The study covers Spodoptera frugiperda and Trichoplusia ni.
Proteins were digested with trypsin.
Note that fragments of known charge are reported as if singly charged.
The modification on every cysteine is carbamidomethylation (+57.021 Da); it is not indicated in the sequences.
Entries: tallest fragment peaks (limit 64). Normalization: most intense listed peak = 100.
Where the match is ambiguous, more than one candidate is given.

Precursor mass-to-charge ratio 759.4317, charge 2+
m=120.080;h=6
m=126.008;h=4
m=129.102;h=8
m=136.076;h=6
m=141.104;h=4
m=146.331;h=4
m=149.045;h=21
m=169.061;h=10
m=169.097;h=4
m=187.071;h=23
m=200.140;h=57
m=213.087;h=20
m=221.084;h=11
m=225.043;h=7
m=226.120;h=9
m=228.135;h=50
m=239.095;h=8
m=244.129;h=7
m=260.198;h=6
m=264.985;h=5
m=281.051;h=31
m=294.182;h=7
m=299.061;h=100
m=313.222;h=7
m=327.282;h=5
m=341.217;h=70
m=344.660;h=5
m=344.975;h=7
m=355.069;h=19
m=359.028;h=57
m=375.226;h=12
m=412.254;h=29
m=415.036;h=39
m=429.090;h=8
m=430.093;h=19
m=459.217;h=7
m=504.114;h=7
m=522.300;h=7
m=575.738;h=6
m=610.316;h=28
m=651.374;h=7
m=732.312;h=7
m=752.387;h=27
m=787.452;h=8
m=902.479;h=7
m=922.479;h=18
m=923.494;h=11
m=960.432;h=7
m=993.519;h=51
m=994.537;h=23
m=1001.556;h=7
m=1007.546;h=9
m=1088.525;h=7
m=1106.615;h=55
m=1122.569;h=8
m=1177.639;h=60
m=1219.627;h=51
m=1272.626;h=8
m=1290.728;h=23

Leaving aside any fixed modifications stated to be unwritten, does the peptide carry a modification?
Nope.

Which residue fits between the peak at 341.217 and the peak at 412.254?
The gap is 71.037, which matches alanine (A), residue mass 71.037.

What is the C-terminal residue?
It is lysine (K).

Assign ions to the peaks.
{"120.080": "Imm-F", "129.102": "y1-H2O", "200.140": "a2", "228.135": "b2", "294.182": "y2", "313.222": "a3", "341.217": "b3", "412.254": "b4", "522.300": "y4", "752.387": "y6", "922.479": "y8", "993.519": "y9", "1106.615": "y10", "1177.639": "y11", "1290.728": "y12"}

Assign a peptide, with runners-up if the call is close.
NLLAIAAVTEVEFK, secure, 99%